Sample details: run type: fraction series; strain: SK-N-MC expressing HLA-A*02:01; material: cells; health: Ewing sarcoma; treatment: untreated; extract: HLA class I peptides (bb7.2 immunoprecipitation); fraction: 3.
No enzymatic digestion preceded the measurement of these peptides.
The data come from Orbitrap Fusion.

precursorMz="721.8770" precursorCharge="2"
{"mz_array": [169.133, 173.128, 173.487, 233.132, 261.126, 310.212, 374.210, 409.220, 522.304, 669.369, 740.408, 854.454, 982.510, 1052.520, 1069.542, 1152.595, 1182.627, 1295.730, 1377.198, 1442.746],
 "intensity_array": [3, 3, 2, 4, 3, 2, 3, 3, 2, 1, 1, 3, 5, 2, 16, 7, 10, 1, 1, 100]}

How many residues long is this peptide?
Peptide length = 12 residues.

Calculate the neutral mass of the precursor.
1441.739 Da, where the mass equals 2 times (m/z − 1.00728).

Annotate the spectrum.
233.132 [a2], 261.126 [b2], 310.212 [b3-CH4SO], 374.210 [b3], 409.220 [y3], 522.304 [y4], 669.369 [y5], 740.408 [y6], 854.454 [y7], 982.510 [y8], 1052.520 [y9-NH3], 1069.542 [y9], 1182.627 [y10], 1442.746 [parent]

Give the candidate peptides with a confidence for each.
1) M(ox)LLSQNAFIFRS - 0.99